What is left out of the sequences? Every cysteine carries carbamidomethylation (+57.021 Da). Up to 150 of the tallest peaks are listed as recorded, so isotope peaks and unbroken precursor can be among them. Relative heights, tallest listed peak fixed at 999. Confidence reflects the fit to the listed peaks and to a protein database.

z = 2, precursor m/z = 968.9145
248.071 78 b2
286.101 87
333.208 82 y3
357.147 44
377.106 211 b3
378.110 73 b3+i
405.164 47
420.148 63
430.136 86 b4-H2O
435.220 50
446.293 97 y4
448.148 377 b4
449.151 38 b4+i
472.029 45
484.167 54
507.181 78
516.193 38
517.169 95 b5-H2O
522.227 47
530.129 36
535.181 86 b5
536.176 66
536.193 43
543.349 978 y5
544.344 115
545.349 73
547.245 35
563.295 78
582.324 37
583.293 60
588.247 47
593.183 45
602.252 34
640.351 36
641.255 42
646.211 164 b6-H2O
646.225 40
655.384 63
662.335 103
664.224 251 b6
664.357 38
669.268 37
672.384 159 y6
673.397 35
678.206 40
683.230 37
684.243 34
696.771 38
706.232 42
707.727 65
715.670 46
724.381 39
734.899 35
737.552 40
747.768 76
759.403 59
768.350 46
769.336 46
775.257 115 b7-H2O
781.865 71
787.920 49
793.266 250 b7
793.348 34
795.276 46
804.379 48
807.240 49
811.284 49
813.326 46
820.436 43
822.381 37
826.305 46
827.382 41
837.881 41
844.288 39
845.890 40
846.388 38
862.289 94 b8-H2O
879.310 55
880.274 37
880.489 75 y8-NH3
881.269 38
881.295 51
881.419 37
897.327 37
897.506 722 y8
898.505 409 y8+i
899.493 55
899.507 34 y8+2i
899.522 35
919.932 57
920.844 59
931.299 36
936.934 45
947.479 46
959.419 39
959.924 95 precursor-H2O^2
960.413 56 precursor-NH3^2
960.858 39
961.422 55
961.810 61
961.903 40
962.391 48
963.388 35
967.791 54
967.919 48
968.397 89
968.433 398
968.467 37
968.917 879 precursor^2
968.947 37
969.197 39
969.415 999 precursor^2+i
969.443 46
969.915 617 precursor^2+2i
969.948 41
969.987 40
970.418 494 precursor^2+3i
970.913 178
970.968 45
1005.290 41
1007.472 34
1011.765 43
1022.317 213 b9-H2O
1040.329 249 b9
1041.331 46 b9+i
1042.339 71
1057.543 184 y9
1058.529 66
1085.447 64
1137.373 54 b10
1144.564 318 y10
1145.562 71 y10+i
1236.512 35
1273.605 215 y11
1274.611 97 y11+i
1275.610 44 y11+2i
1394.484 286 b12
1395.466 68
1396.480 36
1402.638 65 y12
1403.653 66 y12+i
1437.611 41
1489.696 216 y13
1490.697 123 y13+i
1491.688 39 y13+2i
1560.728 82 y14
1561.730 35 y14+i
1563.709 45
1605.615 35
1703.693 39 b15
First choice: SCEASEESCPQEPLVSK, secure
Modified residues: only the fixed ones; Formula: C77H125N21O33S2; Matched intensity: 65%; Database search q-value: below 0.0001; Protein: 1-phosphatidylinositol 4,5-bisphosphate phosphodiesterase beta-2 (Plcb2, A3KGF7); Precursor neutral mass: 1935.814 Da

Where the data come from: The sample under study is from Mus musculus. Conditions of this sample: material: spleen macrophages; health: beta-thalassemia; genotype: Hbbth3/+ (heterozygous beta1/beta2 globin deletion). The protein sample was treated with trypsin for digestion. Run on timsTOF Pro 2.